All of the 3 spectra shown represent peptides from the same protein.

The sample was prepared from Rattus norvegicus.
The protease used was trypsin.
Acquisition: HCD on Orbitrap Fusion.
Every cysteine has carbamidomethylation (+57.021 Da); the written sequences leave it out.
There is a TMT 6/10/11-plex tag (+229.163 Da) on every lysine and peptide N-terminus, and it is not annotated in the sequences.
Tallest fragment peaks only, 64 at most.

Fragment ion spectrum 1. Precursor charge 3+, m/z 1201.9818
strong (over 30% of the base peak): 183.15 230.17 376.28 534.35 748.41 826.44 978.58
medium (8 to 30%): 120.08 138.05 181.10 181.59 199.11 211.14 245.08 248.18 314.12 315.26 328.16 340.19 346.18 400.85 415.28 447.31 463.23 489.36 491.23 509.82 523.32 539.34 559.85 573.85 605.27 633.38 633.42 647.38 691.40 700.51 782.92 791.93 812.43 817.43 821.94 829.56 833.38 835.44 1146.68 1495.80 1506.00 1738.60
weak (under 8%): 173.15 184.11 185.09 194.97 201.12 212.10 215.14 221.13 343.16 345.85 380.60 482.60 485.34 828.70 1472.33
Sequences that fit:
* IKESETFSDSSPIEIIDEFPTFVSAK	99%
Assigned peaks:
m/z 120.08: Imm-F
m/z 181.10: int PT-H2O
m/z 183.15: int PI-CO
m/z 185.09: int SP
m/z 199.11: int PT
m/z 211.14: int PI
m/z 230.17: cleaved tag
m/z 245.08: int DE
m/z 315.26: a1
m/z 328.16: int FPT-H2O
m/z 340.19: int PIE
m/z 346.18: int FPT
m/z 376.28: y1
m/z 415.28: b3(2+)
m/z 447.31: y2
m/z 523.32: b5(2+)
m/z 534.35: y3
m/z 573.85: b6(2+)
m/z 633.42: y4
m/z 647.38: b7(2+)
m/z 700.51: b2
m/z 748.41: b9(2+)
m/z 782.92: b10-H2O(2+)
m/z 791.93: b10(2+)
m/z 826.44: b11-H2O(2+)
m/z 829.56: b3
m/z 835.44: b11(2+)
m/z 978.58: y7
m/z 1146.68: b6
m/z 1495.80: b9

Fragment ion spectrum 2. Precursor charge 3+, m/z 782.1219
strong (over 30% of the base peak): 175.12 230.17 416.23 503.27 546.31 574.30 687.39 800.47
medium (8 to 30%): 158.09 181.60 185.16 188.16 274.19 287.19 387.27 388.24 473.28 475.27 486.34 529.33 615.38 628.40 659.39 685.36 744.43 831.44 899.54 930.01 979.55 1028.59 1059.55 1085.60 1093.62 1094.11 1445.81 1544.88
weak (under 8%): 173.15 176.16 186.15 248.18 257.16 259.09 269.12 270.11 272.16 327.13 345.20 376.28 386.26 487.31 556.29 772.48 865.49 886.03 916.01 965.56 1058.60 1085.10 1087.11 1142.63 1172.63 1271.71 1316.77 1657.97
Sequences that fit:
* GESAILVENTKEEVIVR	99%
Assigned peaks:
m/z 158.09: y1-NH3
m/z 175.12: y1
m/z 230.17: cleaved tag
m/z 257.16: y2-NH3
m/z 259.09: int EE
m/z 272.16: int SAI
m/z 274.19: y2
m/z 287.19: b1
m/z 387.27: y3
m/z 388.24: a2
m/z 416.23: b2
m/z 475.27: a3
m/z 486.34: y4
m/z 487.31: int KE
m/z 503.27: b3
m/z 546.31: a4
m/z 556.29: b4-H2O
m/z 574.30: b4
m/z 615.38: y5
m/z 659.39: a5
m/z 687.39: b5
m/z 744.43: y6
m/z 772.48: a6
m/z 800.47: b6
m/z 865.49: b12(2+)
m/z 886.03: y13(2+)
m/z 899.54: b7
m/z 930.01: b13(2+)
m/z 979.55: b14(2+)
m/z 1028.59: b8
m/z 1142.63: b9
m/z 1316.77: y9
m/z 1445.81: y10
m/z 1544.88: y11
m/z 1657.97: y12

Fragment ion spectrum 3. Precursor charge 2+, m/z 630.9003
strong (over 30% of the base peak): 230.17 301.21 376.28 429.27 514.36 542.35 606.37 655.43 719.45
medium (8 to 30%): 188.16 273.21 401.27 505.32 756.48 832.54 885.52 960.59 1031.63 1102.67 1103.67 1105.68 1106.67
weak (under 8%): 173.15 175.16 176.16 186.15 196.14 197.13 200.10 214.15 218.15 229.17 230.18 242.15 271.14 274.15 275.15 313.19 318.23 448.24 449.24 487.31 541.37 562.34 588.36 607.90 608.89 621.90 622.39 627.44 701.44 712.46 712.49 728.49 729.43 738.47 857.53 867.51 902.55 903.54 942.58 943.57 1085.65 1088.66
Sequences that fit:
* AQIITEK	99%
Assigned peaks:
m/z 214.15: int QI-CO
m/z 230.17: cleaved tag
m/z 242.15: int QI
m/z 273.21: a1
m/z 301.21: b1
m/z 376.28: y1
m/z 401.27: a2
m/z 429.27: b2
m/z 487.31: y2-H2O
m/z 505.32: y2
m/z 514.36: a3
m/z 542.35: b3
m/z 588.36: y3-H2O
m/z 606.37: y3
m/z 621.90: prec-H2O(2+)
m/z 622.39: prec-NH3(2+)
m/z 627.44: a4
m/z 655.43: b4
m/z 701.44: y4-H2O
m/z 719.45: y4
m/z 728.49: a5
m/z 738.47: b5-H2O
m/z 756.48: b5
m/z 832.54: y5
m/z 857.53: a6
m/z 867.51: b6-H2O
m/z 885.52: b6
m/z 942.58: y6-H2O
m/z 943.57: y6-NH3
m/z 960.59: y6

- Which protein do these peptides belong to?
  Reticulon-4 (Rtn4, Q9JK11).

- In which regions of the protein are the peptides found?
  GESAILVENTKEEVIVR (298-314), AQIITEK (480-486), IKESETFSDSSPIEIIDEFPTFVSAK (827-852).

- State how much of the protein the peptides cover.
  Coverage: 50 of 1163 residues, 4%.